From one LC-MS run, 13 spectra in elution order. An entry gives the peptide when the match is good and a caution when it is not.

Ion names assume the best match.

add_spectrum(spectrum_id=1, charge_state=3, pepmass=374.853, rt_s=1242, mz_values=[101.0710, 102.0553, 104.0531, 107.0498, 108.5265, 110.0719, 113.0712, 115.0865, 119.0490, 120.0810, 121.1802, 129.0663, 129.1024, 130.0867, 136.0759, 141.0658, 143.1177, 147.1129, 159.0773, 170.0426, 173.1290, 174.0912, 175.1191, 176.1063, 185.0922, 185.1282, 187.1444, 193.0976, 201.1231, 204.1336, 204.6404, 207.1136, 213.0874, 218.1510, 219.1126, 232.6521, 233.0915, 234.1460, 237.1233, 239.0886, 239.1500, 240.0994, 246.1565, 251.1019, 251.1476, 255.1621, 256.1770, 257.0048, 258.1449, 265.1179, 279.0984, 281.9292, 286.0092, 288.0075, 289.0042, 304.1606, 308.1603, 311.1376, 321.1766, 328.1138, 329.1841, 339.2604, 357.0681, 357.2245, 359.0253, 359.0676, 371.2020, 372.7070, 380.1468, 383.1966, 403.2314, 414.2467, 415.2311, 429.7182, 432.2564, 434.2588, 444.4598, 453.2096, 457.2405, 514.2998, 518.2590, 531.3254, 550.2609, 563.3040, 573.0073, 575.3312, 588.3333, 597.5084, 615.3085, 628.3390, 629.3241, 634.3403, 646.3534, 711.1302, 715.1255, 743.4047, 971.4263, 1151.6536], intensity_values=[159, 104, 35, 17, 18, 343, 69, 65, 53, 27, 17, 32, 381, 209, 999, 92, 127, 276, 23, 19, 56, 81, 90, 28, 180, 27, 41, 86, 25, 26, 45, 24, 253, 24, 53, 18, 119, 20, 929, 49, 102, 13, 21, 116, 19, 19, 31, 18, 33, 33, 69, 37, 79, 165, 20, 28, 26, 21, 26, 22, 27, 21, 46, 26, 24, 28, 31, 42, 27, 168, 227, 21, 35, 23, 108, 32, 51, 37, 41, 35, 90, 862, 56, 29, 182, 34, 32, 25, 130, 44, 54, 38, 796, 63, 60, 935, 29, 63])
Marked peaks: y1 +K (147.1129); y3 +RE (432.2564); y4 +V (531.3254); y5 +D (646.3534); y6 +P (743.4047); y7++ +D (429.7182); b2 +TY (265.1179); b3 +D (380.1468); y1-H2O (129.1024); y1-NH3 (130.0867); y2-H2O (258.1449); y3-H2O (414.2467); y3-NH3 (415.2311); y4-NH3 (514.2998); y5-H2O (628.3390); y5-NH3 (629.3241); a2 (237.1233); int(DP-CO) (185.0922); int(DP) (213.0874); int(YD-CO) (251.1019); int(VR) (256.1770); int(YD) (279.0984); int(DPD) (328.1138); int(DVR) (371.2020); E immonium (102.0553); Y immonium (136.0759)
Call: TYDPDVREK (0.99)
PTMs: none
Matched intensity: 62%
Order not shown by the fragments: T1-Y2, R7-E8

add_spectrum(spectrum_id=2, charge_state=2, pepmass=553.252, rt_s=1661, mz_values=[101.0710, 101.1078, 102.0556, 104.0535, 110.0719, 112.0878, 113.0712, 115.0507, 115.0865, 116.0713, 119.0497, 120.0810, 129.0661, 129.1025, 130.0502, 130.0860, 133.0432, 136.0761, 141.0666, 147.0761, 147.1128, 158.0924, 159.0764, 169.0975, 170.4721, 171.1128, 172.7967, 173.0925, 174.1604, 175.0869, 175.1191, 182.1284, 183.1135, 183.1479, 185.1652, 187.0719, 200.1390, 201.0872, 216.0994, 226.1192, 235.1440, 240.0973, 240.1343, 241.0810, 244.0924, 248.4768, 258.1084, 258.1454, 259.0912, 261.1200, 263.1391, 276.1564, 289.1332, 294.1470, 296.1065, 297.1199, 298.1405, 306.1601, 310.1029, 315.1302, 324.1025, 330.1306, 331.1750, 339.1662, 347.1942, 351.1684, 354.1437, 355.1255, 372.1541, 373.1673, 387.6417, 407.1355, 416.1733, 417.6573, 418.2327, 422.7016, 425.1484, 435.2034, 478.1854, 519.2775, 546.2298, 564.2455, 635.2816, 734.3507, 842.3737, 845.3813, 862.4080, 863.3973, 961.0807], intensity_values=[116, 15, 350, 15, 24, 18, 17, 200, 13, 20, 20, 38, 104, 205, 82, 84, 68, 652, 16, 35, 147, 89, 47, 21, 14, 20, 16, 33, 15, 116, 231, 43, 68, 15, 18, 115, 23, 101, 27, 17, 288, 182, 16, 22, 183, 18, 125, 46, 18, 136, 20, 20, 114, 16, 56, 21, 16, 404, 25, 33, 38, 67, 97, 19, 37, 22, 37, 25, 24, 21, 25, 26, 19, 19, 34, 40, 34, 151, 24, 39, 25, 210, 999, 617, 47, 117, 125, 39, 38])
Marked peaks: y1 +R (175.1191); y2 +M (306.1601); y3 +E (435.2034); y4 +E (564.2455); y5 +A (635.2816); y6 +V (734.3507); y7 +Q (862.4080); b2 +GG (115.0507); b3 +E (244.0924); b4 +Q (372.1541); y1-NH3 (158.0924); y2-NH3 (289.1332); y4-H2O (546.2298); y7-NH3 (845.3813); y7-H2O++ (422.7016); b4-H2O (354.1437); b4-NH3 (355.1255); a3 (216.0994); int(GE-CO) (159.0764); int(VA) (171.1128); int(AE-CO) (173.0925); int(GE) (187.0719); int(AE) (201.0872); int(EQ-H2O) (240.0973); int(EE-H2O) (241.0810); int(EQ) (258.1084); int(EE) (259.0912); int(GEQ-H2O) (297.1199); int(GEQ) (315.1302); int(AEE) (330.1306); Q immonium (101.0710); E immonium (102.0556); M immonium (104.0535); R-NH3 immonium (112.0878)
Call: GGEQVAEEMR (0.99)
PTMs: none
Matched intensity: 61%
Protein: Methyl-accepting chemotaxis protein signaling domain protein (TPHV1_310010, A0A0B7H0D0)
Order not shown by the fragments: none

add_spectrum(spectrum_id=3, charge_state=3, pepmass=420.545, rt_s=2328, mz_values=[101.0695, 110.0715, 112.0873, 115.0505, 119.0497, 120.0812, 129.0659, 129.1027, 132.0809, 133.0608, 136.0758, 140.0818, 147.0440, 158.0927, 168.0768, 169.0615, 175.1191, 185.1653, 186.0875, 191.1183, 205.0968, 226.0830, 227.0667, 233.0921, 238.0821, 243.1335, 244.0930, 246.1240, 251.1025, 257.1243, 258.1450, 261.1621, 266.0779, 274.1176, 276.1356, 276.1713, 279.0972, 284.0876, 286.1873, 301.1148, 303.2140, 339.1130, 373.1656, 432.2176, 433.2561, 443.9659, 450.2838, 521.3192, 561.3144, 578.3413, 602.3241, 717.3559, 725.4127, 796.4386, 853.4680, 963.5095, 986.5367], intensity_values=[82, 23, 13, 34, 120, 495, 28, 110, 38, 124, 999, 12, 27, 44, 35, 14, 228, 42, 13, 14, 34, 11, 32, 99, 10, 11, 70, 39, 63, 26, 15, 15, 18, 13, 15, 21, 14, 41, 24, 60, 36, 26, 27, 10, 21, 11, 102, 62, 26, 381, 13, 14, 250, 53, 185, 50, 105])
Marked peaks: y1 +R (175.1191); y2 +K (303.2140); y3 +F (450.2838); y4 +A (521.3192); y4++ (261.1621); y5 +G (578.3413); y6 +F (725.4127); y8 +GA (853.4680); b2 +YD (279.0972); y1-NH3 (158.0927); y2-NH3 (286.1873); y3-NH3 (433.2561); y5-NH3 (561.3144); a2 (251.1025); int(GA) (129.0659); int(QG) (186.0875); int(FG) (205.0968); int(DQ) (244.0930); int(QGA) (257.1243); int(GAF) (276.1356); int(FK) (276.1713); int(DQG) (301.1148); Q immonium (101.0695); R-NH3 immonium (112.0873); F immonium (120.0812); Y immonium (136.0758)
Call: YDQGAFGAFKR (0.99)
PTMs: none
Matched intensity: 74%
Protein: Uncharacterized protein (TPHV1_30160, A0A0B7GZ68)
Order not shown by the fragments: Y1-D2, G4-A5

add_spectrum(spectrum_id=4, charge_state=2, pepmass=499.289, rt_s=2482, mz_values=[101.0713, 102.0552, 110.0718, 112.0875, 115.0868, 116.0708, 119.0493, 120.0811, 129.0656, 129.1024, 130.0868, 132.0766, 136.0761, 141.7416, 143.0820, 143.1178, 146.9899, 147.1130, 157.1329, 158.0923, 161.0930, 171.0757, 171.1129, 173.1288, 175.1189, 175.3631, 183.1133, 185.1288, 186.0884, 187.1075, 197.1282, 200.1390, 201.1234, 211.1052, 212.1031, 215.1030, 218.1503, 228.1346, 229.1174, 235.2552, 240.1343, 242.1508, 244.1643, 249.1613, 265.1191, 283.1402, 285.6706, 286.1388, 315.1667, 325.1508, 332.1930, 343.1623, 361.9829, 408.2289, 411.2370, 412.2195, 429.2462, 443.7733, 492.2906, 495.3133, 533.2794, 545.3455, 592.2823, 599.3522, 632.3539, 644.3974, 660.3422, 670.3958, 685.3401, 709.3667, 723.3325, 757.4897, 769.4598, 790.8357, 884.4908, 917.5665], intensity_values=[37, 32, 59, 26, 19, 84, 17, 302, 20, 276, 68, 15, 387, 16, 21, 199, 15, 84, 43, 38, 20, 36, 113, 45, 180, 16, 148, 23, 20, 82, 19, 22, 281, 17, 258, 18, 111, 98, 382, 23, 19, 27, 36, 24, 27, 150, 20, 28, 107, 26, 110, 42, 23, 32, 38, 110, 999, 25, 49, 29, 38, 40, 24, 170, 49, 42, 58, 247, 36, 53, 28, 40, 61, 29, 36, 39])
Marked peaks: y1 +K (147.1130); y2 +A (218.1503); y3 +N (332.1930); y4 +P (429.2462); y6 +GL (599.3522); y7 +A (670.3958); y8 +V (769.4598); y9 +D (884.4908); b2 +LD (229.1174); y1-H2O (129.1024); y1-NH3 (130.0868); y2-H2O (200.1390); y3-NH3 (315.1667); y4-H2O (411.2370); y4-NH3 (412.2195); b2-H2O (211.1052); a2 (201.1234); int(AG-CO) (101.0713); int(AG) (129.0656); int(VA-CO) (143.1178); int(NA-CO) (158.0923); int(VA) (171.1129); int(NA) (186.0884); int(DV-CO) (187.1075); int(PN) (212.1031); int(DV) (215.1030); int(VAG) (228.1346); int(AGL) (242.1508); int(PNA) (283.1402); int(DVA) (286.1388); int(DVAG) (343.1623)
Call: LDVAGLPNAK (0.99)
PTMs: none
Matched intensity: 65%
Protein: Nicotinate phosphoribosyltransferase (pncB, A0A0B7H075)
Order not shown by the fragments: G5-L6

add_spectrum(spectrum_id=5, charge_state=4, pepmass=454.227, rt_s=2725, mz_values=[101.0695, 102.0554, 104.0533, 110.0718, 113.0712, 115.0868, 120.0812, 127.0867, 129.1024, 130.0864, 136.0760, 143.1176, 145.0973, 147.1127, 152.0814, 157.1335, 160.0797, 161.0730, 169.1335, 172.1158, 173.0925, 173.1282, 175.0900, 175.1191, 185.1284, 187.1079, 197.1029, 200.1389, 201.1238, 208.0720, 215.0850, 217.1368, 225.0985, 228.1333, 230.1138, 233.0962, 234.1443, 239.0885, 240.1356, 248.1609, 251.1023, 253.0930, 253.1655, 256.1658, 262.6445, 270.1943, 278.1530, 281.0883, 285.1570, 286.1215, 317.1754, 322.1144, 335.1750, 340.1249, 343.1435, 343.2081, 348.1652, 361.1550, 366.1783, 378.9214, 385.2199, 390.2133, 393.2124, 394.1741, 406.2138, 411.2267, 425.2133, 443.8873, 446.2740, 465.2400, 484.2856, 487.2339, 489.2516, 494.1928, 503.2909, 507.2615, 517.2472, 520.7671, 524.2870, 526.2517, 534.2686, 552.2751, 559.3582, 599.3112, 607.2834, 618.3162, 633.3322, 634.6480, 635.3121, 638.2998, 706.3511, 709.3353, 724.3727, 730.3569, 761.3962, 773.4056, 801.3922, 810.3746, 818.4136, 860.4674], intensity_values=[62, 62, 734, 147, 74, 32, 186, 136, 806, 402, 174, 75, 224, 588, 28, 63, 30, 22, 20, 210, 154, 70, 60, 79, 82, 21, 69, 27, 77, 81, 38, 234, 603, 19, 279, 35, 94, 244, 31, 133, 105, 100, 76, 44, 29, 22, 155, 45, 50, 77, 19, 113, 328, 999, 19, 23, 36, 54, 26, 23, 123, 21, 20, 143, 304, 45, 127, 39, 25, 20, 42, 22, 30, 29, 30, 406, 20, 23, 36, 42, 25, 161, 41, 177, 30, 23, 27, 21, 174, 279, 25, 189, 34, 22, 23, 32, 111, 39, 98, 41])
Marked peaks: y1 +K (147.1127); y2 +T (248.1609); y3 +Y (411.2267); y4 +D (526.2517); y8++ (507.2615); b2 +IR (270.1943); b3 +D (385.2199); b4 +V (484.2856); b5 +D (599.3112); b6 +M (730.3569); b7 +A (801.3922); b8++ +K (465.2400); y1-H2O (129.1024); y1-NH3 (130.0864); y3-H2O (393.2124); b2-NH3 (253.1655); b2-NH3++ (127.0867); b9-H2O++ (520.7671); E immonium (102.0554); M immonium (104.0533); Y immonium (136.0760)
Call: IRDVDMAKEMVDYTK (0.99)
PTMs: none
Matched intensity: 35%
Order not shown by the fragments: I1-R2, E9-V11
Likely interfering peptide: SHDLVTAMTAGMK (3+), giving b2 (225.0985); y2 (278.1530); y3 (335.1750); b3 (340.1249); y4 (406.2138); b5 (552.2751); y6 (638.2998); y7 (709.3353)

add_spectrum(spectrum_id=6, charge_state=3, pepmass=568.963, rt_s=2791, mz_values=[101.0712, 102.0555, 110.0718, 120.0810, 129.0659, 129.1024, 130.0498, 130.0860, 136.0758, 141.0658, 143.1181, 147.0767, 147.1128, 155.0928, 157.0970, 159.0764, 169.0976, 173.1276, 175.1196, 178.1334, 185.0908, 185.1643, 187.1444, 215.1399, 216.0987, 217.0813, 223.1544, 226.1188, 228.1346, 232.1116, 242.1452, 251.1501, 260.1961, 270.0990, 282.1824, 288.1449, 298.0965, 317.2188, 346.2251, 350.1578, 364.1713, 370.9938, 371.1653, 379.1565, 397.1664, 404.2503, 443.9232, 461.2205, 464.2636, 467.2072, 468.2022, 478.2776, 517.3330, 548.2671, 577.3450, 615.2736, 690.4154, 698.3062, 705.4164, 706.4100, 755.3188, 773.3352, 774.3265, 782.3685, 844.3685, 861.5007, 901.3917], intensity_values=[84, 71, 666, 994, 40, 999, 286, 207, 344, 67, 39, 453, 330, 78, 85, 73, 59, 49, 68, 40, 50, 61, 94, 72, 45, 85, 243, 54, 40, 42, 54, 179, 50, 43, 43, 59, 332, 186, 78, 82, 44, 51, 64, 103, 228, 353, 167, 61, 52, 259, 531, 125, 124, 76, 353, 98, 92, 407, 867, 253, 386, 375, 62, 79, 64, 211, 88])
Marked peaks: y1 +K (147.1128); y2 +I (260.1961); y3 +G (317.2188); y4 +S (404.2503); y5 +L (517.3330); y7 +ST (705.4164); y9 +GV (861.5007); b2 +HC(cam) (298.0965); b3 +V (397.1664); b4 +A (468.2022); b5 +F (615.2736); b7 +TG (773.3352); b8 +A (844.3685); b9 +G (901.3917); y1-H2O (129.1024); y1-NH3 (130.0860); b3-H2O (379.1565); b6-H2O (698.3062); b7-H2O (755.3188); a2 (270.0990); int(GA-CO) (101.0712); int(GA) (129.0659); int(TG-H2O) (141.0658); int(GV) (157.0970); int(TG) (159.0764); int(TL-CO) (187.1444); int(TL) (215.1399); int(AGV) (228.1346); H immonium (110.0718); F immonium (120.0810)
Call: HC(cam)VAFTGAGVSTLSGIK (0.99)
PTMs: carbamidomethylation on C2
Matched intensity: 66%
Protein: NAD-dependent protein deacetylase (cobB, A0A0B7H155)
Order not shown by the fragments: H1-C2, T6-G7, S11-T12

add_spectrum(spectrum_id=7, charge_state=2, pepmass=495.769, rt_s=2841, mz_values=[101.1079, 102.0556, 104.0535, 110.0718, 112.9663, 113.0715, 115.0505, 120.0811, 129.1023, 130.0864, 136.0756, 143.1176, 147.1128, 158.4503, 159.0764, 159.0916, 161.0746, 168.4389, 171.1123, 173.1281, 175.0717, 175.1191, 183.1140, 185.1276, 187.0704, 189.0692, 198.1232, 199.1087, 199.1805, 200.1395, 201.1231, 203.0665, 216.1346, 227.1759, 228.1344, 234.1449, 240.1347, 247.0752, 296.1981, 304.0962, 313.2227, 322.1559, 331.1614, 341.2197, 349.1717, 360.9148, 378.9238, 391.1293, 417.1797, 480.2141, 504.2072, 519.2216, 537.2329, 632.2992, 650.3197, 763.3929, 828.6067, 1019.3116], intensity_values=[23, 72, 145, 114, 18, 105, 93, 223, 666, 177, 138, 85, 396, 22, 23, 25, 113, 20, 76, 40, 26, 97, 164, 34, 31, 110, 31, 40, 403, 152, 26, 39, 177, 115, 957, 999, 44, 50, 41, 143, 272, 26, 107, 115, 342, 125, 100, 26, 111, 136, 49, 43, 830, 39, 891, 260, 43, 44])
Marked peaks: y1 +K (147.1128); y2 +S (234.1449); y3 +D (349.1717); y4 +M (480.2141); y5 +G (537.2329); y6 +L (650.3197); y7 +I (763.3929); b2 +GG (115.0505); b3 +L (228.1344); b4 +I (341.2197); y1-H2O (129.1023); y1-NH3 (130.0864); y2-H2O (216.1346); y3-H2O (331.1614); y5-H2O (519.2216); y6-H2O (632.2992); a3 (200.1395); a4 (313.2227); int(GL-CO) (143.1176); int(GM-CO) (161.0746); int(GL) (171.1123); int(DS-CO) (175.0717); int(GM) (189.0692); int(LI-CO) (199.1805); int(DS) (203.0665); int(LI) (227.1759); int(MD) (247.0752); int(GMD) (304.0962); int(GMDS) (391.1293); int(LGMD) (417.1797); K immonium (101.1079); M immonium (104.0535)
Call: GGLILGMDSK (0.99)
PTMs: none
Matched intensity: 83%
Protein: Elongation factor G (fusA, A0A0B7GWM9)
Order not shown by the fragments: none

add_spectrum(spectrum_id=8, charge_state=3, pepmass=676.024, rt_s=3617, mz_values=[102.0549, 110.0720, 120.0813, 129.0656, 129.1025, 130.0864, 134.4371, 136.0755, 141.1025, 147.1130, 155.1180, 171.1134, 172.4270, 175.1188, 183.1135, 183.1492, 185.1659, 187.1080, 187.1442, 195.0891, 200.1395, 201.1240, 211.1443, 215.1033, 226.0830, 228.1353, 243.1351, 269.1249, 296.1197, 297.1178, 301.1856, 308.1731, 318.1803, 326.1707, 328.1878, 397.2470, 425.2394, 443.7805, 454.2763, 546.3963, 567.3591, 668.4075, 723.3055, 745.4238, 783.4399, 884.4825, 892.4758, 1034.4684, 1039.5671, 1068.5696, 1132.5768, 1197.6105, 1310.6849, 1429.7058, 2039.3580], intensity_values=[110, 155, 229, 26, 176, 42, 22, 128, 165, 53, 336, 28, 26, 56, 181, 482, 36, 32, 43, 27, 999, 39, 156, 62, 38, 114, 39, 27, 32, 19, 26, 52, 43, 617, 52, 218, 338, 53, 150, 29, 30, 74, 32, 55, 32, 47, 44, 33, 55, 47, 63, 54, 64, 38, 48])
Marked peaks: y1 +K (147.1130); y4 +GHL (454.2763); y5 +I (567.3591); y6 +T (668.4075); y7 +D (783.4399); y8 +T (884.4825); y10 +TM(ox) (1132.5768); b2 +NI (228.1353); y1-H2O (129.1025); y1-NH3 (130.0864); y10-CH4SO (1068.5696); y11-CH4SO (1197.6105); a2 (200.1395); int(IGH) (308.1731); int(PID) (326.1707); int(IDV) (328.1878); int(PIDV) (425.2394); E immonium (102.0549); H immonium (110.0720)
Call: NIPIDVIETM(ox)TDTIGHLK (0.90)
PTMs: oxidation on M10
Matched intensity: 52%
Protein: DUF6305 domain-containing protein (FUT82_07265, A0A0B7GP74)
Order not shown by the fragments: N1-I2, P3-E8, T9-M10, G15-L17

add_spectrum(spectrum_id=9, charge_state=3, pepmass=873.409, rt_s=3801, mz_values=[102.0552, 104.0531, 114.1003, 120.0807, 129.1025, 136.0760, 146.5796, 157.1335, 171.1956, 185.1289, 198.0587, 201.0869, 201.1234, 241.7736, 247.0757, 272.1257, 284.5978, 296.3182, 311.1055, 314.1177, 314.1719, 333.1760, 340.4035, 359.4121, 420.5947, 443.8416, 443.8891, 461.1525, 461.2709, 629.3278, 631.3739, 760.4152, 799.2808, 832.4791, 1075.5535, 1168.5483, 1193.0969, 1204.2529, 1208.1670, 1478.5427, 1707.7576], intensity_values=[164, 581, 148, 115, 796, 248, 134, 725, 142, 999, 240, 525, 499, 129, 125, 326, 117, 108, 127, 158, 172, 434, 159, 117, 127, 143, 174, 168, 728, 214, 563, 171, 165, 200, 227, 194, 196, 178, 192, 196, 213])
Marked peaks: y3 +ADK (333.1760); y4 +K (461.2709); y6 +GI (631.3739); y7 +E (760.4152); y10 +SDI (1075.5535); b2 +LA (185.1289); b3 +E (314.1719); y1-H2O (129.1025); a2 (157.1335); int(AE) (201.0869); int(LS) (201.1234); int(AEA) (272.1257); E immonium (102.0552); M immonium (104.0531); Y immonium (136.0760)
Call: LAEAMMYSGDVM(ox)DLSDIEGIKADK (0.30); LAEAMM(ox)YSGDVMDLSDIEGIKADK (0.30); LAEAM(ox)MYSGDVMDLSDIEGIKADK (0.30)
The peaks do not settle the modification site.
Protein: thymidine phosphorylase (FUT82_12420, A0AAE6IV10)

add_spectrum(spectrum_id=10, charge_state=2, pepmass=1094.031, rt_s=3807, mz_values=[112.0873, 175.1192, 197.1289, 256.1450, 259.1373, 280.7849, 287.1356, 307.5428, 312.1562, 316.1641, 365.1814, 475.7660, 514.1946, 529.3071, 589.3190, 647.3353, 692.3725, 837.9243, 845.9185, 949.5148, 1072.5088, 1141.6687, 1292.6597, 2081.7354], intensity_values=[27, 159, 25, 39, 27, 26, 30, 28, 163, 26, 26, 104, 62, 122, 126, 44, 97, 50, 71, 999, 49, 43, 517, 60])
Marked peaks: y1 +R (175.1192); y5 (529.3071); y6 +Y (692.3725); y8 +TR (949.5148); y10++ +ID (589.3190); y11 +D (1292.6597); y14++ +PWD (845.9185); b3 +(pyro)-QVT (312.1562); y2-NH3 (259.1373); y3-NH3 (316.1641); b4-H2O (365.1814); int(PV) (197.1289); int(TAN) (287.1356); int(PWDD) (514.1946); R-NH3 immonium (112.0873)
Call: (pyro)-QVTANPWDDIDTRYPVGTR (0.90)
PTMs: cyclisation to pyroglutamate on the N-terminus
Matched intensity: 85%
Protein: Cytidylate kinase (rpsA, A0A0B7GP67)
Order not shown by the fragments: Q1-T3, A4-N5, P6-D8, I10-D11, T12-R13, P15-T18

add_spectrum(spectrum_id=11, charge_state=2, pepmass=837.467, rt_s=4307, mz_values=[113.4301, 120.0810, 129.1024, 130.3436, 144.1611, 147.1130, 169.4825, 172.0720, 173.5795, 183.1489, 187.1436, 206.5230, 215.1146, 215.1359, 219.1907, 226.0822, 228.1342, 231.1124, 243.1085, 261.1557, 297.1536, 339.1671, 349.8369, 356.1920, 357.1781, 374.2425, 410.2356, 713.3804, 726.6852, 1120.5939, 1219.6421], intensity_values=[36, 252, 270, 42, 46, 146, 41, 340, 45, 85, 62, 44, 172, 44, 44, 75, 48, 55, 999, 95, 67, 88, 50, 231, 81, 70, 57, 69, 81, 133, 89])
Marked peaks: y1 +K (147.1130); y2 +N (261.1557); y3 +L (374.2425); y10 (1120.5939); b2 +NG (172.0720); b3 +A (243.1085); b4 +L (356.1920); y1-H2O (129.1024); y6-NH3 (713.3804); b3-NH3 (226.0822); b4-NH3 (339.1671); a3 (215.1146); int(LN) (228.1342); int(NEI) (357.1781); F immonium (120.0810)
Call: NGALVVFTAANEILNK (0.90)
PTMs: none
Matched intensity: 78%
Order not shown by the fragments: N1-G2, F7-I13

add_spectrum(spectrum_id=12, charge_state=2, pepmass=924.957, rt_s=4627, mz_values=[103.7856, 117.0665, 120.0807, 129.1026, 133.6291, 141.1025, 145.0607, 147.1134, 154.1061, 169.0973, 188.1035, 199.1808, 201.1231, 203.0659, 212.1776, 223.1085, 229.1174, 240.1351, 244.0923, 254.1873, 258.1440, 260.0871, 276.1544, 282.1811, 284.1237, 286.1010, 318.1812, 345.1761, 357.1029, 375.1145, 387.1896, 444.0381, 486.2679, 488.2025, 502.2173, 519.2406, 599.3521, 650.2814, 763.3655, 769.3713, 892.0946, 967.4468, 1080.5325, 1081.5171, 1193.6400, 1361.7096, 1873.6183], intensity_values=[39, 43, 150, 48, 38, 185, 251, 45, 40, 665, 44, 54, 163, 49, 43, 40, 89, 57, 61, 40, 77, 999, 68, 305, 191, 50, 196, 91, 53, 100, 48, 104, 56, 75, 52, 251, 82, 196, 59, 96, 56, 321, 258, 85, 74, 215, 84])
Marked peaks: y1 +K (147.1134); y2 +E (276.1544); y4 +NE (519.2406); y5 +M (650.2814); y6 +I (763.3655); y8 +GF (967.4468); y9 +I (1080.5325); y12 +PAI (1361.7096); b2 +SG (145.0607); b3 +D (260.0871); b5 +LD (488.2025); b8 +PAI (769.3713); y1-H2O (129.1026); y2-H2O (258.1440); y3-H2O (387.1896); y4-NH3 (502.2173); a2 (117.0665); int(PA-CO) (141.1025); int(PA) (169.0973); int(DL-CO) (201.1231); int(DL) (229.1174); int(NE) (244.0923); int(PAI) (282.1811); int(DPA) (284.1237); int(IGF) (318.1812); int(PAIIGF) (599.3521); F immonium (120.0807)
Call: SGDLDPAIIGFIMNEEK (0.99)
PTMs: none
Matched intensity: 81%
Protein: Acetate kinase (ackA, A0A0B7H073)
Order not shown by the fragments: S1-G2, L4-D5, P6-I8, G10-F11, N14-E15

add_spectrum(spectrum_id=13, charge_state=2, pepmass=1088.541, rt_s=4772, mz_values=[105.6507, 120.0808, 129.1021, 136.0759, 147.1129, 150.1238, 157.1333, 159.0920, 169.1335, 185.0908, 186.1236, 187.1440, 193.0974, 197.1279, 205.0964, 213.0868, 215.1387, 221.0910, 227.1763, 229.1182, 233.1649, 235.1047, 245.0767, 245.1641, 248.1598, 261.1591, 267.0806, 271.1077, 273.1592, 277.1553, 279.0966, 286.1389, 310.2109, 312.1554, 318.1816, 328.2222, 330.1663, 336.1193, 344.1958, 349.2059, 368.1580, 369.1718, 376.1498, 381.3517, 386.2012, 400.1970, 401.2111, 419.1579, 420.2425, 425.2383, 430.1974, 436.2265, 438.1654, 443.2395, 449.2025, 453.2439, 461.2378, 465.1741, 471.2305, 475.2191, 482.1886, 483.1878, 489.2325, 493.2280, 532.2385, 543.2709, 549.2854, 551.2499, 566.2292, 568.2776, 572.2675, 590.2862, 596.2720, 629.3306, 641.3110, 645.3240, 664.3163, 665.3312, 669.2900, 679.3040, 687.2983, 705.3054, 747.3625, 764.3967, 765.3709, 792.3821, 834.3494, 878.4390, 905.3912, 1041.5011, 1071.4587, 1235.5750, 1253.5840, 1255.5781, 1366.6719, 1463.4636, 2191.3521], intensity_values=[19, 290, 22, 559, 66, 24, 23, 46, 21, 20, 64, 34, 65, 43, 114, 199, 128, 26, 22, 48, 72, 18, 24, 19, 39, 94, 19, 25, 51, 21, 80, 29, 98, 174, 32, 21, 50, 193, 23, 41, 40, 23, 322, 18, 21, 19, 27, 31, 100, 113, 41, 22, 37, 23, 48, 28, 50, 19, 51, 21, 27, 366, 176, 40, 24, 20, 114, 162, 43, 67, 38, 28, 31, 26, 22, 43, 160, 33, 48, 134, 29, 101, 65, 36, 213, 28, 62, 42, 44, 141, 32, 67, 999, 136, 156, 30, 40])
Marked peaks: y1 +K (147.1129); y2 +T (248.1598); y3 +T (349.2059); y4 +A (420.2425); y5 +E (549.2854); y6 +D (664.3163); y7 +T (765.3709); y8 +L (878.4390); y9 +Y (1041.5011); y11 +PD (1253.5840); y12 +I (1366.6719); b2 +FG (205.0964); b3 +Y (368.1580); b4 +D (483.1878); b5 +L (596.2720); y1-H2O (129.1021); y7-H2O (747.3625); y11-H2O (1235.5750); b4-H2O (465.1741); b6-H2O (679.3040); b7-H2O (792.3821); a5 (568.2776); int(PD-CO) (185.0908); int(LT-CO) (187.1440); int(GY-CO) (193.0974); int(LT-H2O) (197.1279); int(PD) (213.0868); int(LT) (215.1387); int(GY) (221.0910); int(LI) (227.1763); int(DL) (229.1182); int(DE) (245.0767); int(YL) (277.1553); int(YD) (279.0966); int(LTL-H2O) (310.2109); int(DLT-H2O) (312.1554); int(LTL) (328.2222); int(DLT) (330.1663); int(GYD) (336.1193); int(PDY) (376.1498); int(GYDL) (449.2025); int(IPDY) (489.2325); int(YDLT) (493.2280); int(PDYLTD) (705.3054); F immonium (120.0808); Y immonium (136.0759)
Call: FGYDLTLIPDYLTDEATTK (0.99)
PTMs: none
Matched intensity: 74%
Protein: 4-phosphoerythronate dehydrogenase (pdxB, A0A0B7GX89)
Order not shown by the fragments: F1-G2, T6-L7, P9-D10

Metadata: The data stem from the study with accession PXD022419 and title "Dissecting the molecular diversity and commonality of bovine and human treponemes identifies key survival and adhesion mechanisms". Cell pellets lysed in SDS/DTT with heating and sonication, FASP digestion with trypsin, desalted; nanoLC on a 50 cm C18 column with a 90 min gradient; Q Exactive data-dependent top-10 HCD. Sample details: material: cell pellet. Proteolysis: trypsin. Instrument | Q Exactive.